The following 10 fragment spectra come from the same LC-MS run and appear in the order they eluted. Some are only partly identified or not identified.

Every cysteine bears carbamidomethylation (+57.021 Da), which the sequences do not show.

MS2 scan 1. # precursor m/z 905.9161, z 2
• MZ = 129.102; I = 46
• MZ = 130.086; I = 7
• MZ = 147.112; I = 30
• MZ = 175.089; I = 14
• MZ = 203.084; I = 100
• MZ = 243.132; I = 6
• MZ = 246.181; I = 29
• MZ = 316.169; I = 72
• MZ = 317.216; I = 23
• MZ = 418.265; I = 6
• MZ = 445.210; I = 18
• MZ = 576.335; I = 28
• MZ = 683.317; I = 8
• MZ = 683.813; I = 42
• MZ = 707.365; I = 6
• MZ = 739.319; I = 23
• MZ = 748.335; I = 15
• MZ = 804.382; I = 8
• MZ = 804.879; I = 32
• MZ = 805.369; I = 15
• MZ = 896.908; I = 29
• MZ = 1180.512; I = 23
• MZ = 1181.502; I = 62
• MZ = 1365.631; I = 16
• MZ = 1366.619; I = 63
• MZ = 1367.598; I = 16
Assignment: MALEGKDDNEMGTTAVK selected as M+1
Probability: 0.60
Other possibilities: MALEGKDDN[Deamidated]EMGTTAVK, 0.25
Deamidation and a 13C precursor both add about 1 Da.
Annotation for the leading candidate: 203.084 b2, 316.169 b3, 129.102 y1-H2O, 683.813 y13 2+ isotope, 804.879 y15 2+ isotope, 147.112 y1, 896.908 parent-NH3 2+, 246.181 y2, 576.335 y6, 317.216 y3, 739.319 y14-NH3 2+, 1180.512 y11, 445.210 b4, 1365.631 y13, 175.089 a2, 804.382 y15 2+, 683.317 y13 2+, 130.086 y1-NH3, 418.265 y4, 243.132 internal LE

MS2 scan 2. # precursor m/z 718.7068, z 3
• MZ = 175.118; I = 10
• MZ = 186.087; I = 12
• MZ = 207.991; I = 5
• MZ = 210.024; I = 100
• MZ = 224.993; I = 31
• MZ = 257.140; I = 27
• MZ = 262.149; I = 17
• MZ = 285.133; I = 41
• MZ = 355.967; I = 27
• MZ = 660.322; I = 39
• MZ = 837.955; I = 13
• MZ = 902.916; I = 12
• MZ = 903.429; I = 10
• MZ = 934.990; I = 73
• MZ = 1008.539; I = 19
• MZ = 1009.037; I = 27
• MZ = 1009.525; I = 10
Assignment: HFGHAVISRPMAAIDEVFR selected as M+1
Probability: 0.60
Other possibilities: none found
Annotation: 934.990 y17 2+, 285.133 b2, 1009.037 y18 2+ isotope, 257.140 a2, 1008.539 y18 2+, 837.955 y15 2+, 175.118 y1

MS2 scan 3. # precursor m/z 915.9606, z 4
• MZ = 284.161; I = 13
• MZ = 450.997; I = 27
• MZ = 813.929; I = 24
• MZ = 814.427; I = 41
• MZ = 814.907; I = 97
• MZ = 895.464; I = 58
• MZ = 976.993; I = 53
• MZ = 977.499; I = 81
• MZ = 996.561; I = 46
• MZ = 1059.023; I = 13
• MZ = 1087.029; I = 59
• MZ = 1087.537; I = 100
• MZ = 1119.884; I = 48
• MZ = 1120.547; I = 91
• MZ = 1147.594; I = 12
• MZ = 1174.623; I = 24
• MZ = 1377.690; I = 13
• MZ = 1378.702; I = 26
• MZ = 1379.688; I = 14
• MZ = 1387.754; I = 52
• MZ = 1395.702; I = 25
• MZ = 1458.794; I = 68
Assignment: ISTPEQLKQFDAQGYYYSAEQSKPDHLVFLR selected as M+2
Probability: 0.60
Other possibilities: none found
Annotation: 1087.537 y27 3+, 977.499 y16 2+ isotope, 1087.029 y18 2+, 895.464 y15 2+, 976.993 y16 2+, 1119.884 y28 3+, 996.561 y8, 814.427 y14 2+ isotope, 813.929 y14 2+, 284.161 b3-H2O

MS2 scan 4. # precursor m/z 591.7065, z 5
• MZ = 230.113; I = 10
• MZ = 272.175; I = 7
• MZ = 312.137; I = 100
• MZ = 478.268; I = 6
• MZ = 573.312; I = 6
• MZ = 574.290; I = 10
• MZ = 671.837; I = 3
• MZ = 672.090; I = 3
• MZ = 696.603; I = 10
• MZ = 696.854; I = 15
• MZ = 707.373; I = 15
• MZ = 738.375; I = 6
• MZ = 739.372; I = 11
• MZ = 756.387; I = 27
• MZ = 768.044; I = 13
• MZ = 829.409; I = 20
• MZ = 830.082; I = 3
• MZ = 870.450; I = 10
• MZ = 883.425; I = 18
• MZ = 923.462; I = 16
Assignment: not identified

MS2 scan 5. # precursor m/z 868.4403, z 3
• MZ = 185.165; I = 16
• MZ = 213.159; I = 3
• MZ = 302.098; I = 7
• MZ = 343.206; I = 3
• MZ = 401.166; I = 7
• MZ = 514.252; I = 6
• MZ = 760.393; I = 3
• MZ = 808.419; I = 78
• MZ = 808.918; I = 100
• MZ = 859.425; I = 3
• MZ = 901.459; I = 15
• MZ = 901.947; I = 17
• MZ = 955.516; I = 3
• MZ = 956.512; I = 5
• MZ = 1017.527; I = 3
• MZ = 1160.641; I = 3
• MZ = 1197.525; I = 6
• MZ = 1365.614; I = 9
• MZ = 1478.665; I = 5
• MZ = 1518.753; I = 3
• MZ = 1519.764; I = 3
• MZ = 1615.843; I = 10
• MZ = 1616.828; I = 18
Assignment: VLDGEVWWPPQAFEKVDVSAEAK selected as M+3
Probability: 0.55
Other possibilities: none found
Annotation: 808.918 y15 2+ isotope, 808.419 y15 2+, 185.165 a2, 901.459 y16 2+, 1615.843 y15, 302.098 internal DGE, 401.166 internal DGEV, 514.252 b5, 213.159 b2, 1519.764 y14 isotope, 1518.753 y14

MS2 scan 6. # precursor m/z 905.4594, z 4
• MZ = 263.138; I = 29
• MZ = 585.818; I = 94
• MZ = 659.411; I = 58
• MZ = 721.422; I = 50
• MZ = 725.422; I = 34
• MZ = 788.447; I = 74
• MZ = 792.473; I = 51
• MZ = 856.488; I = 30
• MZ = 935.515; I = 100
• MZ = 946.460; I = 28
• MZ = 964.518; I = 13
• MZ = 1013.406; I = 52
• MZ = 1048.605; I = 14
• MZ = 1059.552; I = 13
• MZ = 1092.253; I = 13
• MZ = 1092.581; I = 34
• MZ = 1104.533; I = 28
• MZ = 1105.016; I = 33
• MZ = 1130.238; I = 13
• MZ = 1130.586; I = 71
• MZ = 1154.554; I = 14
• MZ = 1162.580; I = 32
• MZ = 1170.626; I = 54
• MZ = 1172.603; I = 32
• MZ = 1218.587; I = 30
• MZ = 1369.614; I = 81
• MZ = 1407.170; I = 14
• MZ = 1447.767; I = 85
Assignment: NNDGSSDEIKVDGVFIAIGHTPNTSLFEGQLTLK selected as M+2
Probability: 0.55
Other possibilities: none found
Annotation: 935.515 y8, 1447.767 y13, 788.447 y7, 659.411 y6, 1048.605 y9, 1130.238 y32 3+

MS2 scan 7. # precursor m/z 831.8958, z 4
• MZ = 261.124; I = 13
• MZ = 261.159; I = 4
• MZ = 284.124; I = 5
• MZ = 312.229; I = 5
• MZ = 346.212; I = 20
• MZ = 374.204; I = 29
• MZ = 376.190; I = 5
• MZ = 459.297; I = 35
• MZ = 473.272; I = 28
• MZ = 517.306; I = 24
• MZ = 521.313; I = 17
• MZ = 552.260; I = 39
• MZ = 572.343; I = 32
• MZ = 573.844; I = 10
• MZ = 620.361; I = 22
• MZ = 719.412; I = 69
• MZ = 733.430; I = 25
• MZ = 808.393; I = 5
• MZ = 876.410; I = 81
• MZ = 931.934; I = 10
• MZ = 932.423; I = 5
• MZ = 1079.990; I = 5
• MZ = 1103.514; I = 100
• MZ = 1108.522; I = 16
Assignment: GVIEQIGSPGEVYDQPANDFVYHFLGDSNR selected as M+1
Probability: 0.50
Other possibilities: GVIEQIGSPGEVYENPANDFVYHFLGDSNR selected as M+1, 0.05
The fragments do not clearly separate these candidates.
Annotation for the leading candidate: 876.410 y15 2+, 552.260 y14 3+, 1108.522 y9, 931.934 y16-NH3 2+, 808.393 y7, 376.190 y3, 284.124 internal PGE

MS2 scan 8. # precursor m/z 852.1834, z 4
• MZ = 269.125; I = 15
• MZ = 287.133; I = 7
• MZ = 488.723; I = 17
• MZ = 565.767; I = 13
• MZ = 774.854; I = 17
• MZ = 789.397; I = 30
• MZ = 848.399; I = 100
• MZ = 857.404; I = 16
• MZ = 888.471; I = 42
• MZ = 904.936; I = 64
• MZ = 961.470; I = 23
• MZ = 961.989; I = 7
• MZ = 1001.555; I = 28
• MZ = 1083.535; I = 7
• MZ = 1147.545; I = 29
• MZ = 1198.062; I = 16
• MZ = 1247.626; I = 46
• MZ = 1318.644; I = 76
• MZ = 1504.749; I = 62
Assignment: AKVEVLLEQTGADELIFTCDLYEHADRIR selected as M+1
Probability: 0.85
Other possibilities: none found
Mods: only the fixed ones; Calculated mass: 3403.7082 Da; Explained intensity: 45%; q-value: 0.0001; From protein: Luciferase-like monooxygenase (PP_0088, Q88RP1); Protein positions: 294-322
Annotation: 848.399 y13 2+, 904.936 y14 2+, 1147.545 y19 2+, 961.470 y15 2+, 774.854 y12 2+, 1198.062 y20 2+, 269.125 internal QTG-H2O, 1083.535 y17 2+, 287.133 internal QTG

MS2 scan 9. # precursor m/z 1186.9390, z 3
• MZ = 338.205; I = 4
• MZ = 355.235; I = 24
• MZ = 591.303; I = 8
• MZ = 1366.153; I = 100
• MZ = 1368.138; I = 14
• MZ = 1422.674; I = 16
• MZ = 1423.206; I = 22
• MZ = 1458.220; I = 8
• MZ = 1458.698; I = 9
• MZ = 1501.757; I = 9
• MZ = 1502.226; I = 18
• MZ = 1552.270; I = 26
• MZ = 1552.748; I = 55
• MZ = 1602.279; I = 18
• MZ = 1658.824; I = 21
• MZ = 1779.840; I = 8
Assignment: QILVTSALPYAN[Deamidated]GSIHLGHMLEYIQTDMWVR selected as M+1
Probability: 0.40
Other possibilities: QILVTSALPYANGSIHLGHMLEYIQTDMWVR selected as M+2, 0.10; QILVTSALPYANGSIHLGHMLEYIQ[Deamidated]TDMWVR selected as M+1, 0.10
Deamidation and a 13C precursor both add about 1 Da.
Annotation for the leading candidate: 1552.748 y27 2+, 355.235 b3, 1423.206 y24 2+, 1658.824 y29 2+, 1502.226 y26 2+, 1602.279 y28 2+, 1458.698 y25 2+, 591.303 y4, 338.205 b3-NH3

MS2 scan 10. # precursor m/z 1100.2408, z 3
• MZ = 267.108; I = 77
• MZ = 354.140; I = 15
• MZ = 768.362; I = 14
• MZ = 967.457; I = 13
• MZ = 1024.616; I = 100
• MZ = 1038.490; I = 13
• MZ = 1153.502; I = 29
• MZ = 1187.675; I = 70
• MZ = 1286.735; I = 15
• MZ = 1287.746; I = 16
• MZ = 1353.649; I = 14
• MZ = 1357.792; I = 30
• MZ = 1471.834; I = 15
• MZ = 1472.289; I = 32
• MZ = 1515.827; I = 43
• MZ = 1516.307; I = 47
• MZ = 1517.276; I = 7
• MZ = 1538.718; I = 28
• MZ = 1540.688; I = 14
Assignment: HESPAFVAQAMADNLDKLAVYPSTLGLPALR selected as M+3
Probability: 0.30
Other possibilities: HESPAFVAQAMADNLDKLAVYPSTIGLPALR selected as M+3, 0.30; HESPAFVAQAMADN[Deamidated]LDKLAVYPSTLGLPALR selected as M+2, 0.25
Annotation for the leading candidate: 1024.616 y10, 267.108 b2, 1187.675 y11, 1357.792 y13, 1287.746 y12 isotope, 354.140 b3, 1286.735 y12, 768.362 b7, 967.457 b9, 1038.490 b10

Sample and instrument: Organism(s): Pseudomonas putida KT2440. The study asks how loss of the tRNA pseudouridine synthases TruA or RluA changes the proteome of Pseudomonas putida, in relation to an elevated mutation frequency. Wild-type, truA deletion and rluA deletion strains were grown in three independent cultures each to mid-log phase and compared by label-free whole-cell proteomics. The sample: strain: PaW85 (KT2440 isogenic); material: whole cells; genotype: rluA deletion; medium: M9 glucose + casamino acids; time: mid-log phase. Digestion enzyme: trypsin. Note that the instrument was LTQ Orbitrap XL.